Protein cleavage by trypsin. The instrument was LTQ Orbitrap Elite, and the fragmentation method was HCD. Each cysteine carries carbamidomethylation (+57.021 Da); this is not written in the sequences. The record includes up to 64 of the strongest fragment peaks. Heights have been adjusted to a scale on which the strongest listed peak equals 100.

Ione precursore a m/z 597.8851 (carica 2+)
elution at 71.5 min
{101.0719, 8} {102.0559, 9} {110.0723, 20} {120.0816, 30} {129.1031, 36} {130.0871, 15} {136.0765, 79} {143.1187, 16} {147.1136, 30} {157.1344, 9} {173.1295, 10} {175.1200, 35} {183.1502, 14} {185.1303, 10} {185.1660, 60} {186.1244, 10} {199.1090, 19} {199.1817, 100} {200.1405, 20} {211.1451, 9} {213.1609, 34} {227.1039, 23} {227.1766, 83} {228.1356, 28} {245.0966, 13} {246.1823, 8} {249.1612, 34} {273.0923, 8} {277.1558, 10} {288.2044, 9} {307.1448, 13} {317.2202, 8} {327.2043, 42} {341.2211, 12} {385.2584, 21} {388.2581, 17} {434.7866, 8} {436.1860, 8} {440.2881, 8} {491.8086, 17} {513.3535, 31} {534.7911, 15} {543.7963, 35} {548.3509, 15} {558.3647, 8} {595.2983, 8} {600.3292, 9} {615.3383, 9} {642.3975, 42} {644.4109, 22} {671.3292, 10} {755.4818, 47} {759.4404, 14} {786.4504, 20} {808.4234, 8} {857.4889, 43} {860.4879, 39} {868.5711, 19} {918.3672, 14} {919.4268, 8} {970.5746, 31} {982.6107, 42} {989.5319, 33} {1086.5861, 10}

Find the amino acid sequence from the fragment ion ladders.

At charge 2+, a precursor m/z of 597.8851 gives a neutral mass of 1193.756 Da.

y series read C-terminus first; origin at water plus a proton (19.018):
y1 175.1200: +156.1022 = R
y2 288.2044: +113.0844 = L/I
y3 385.2584: +97.0540 = P
y4 513.3535: +128.0951 = K
y5 642.3975: +129.0440 = E
y6 755.4818: +113.0843 = L/I
y7 868.5711: +113.0893 = L/I
y8 982.6107: +114.0396 = N
Between the last y ion and the whole peptide (MH+): 212.15 = a gap that fits L/I + V (order open)

b series (read from the N-terminus; start 1.007, a proton):
b2 213.1609: +212.1536 = a gap that fits L/I + V (order open)
b3 327.2043: +114.0434 = N
b4 440.2881: +113.0838 = L/I

What the steps support is [212.1536 Da]NLLEKPLR; they leave the rest open. I and L are not distinguished.

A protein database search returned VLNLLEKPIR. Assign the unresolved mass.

- VL: calculated 212.152, observed 212.1536
Calculated mass 1193.750 Da; observed 1193.756 Da.

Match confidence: 99%
Annotated peaks:
ion	m/z
y1	175.1200
y2	288.2044
y3	385.2584
y4	513.3535
y5	642.3975
y6	755.4818
y7	868.5711
y7++	434.7866
y8	982.6107
y8++	491.8086
y9++	548.3509
b2	213.1609
b3	327.2043
b4	440.2881
a2	185.1660
LNL internal	341.2211
imm(E)	102.0559